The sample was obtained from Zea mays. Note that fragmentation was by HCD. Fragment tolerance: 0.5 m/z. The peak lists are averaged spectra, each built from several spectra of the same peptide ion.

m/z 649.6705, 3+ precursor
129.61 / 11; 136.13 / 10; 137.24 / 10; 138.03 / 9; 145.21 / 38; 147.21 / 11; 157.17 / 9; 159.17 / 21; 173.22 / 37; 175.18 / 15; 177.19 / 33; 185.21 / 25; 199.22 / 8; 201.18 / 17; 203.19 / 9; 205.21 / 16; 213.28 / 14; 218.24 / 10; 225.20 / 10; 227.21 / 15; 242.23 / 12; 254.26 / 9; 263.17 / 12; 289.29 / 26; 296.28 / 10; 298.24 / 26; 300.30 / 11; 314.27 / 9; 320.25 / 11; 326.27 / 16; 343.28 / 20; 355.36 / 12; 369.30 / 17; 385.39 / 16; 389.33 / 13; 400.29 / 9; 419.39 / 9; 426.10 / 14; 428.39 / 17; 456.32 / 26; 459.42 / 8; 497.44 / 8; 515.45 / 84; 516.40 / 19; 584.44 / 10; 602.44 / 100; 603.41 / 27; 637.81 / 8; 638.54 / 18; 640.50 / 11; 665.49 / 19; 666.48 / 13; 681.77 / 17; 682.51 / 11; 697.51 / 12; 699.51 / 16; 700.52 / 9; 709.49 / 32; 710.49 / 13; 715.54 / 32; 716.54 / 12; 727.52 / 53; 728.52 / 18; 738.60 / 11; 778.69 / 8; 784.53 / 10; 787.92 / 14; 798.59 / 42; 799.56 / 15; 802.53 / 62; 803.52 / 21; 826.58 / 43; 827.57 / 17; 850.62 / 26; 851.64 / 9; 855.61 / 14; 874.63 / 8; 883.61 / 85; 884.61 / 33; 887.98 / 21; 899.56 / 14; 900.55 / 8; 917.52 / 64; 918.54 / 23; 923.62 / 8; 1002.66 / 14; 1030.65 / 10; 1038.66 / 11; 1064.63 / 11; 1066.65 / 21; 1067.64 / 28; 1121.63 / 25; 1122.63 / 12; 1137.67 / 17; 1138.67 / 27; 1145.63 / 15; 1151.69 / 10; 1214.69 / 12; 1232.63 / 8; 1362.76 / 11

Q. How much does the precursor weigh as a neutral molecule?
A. 1945.990 Da, from (m/z − 1.00728) × 3.

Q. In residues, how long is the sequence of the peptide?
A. It has 18 residues.

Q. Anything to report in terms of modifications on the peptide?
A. No modification to report.

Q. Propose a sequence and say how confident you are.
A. WRIPSSVGFDSLSPEAAK
Reliability: very high

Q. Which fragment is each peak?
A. y3^2+ (145.21) | y1 (147.21) | imm W (159.17) | y2 (218.24) | y3 (289.29) | b2-NH3 (326.27) | b2 (343.28) | y4-H2O (400.29) | a3 (428.39) | b3 (456.32) | y9^2+ (459.42) | y5 (515.45) | y5 M+1 (516.40) | y6-H2O (584.44) | y6 (602.44) | y6 M+1 (603.41) | b5 (640.50) | y7-H2O (697.51) | a6 (699.51) | b6-H2O (709.49) | y7 (715.54) | y7 M+1 (716.54) | b6 (727.52) | b6 M+1 (728.52) | y8-H2O (784.53) | a7 (798.59) | y8 (802.53) | y8 M+1 (803.52) | b7 (826.58) | b7 M+1 (827.57) | a8 (855.61) | b8 (883.61) | b8 M+1 (884.61) | y9 (917.52) | y9 M+1 (918.54) | b9 (1030.65) | y10 (1064.63) | y11 (1121.63) | y11 M+1 (1122.63) | b10 (1145.63) | b11-H2O (1214.69) | b11 (1232.63)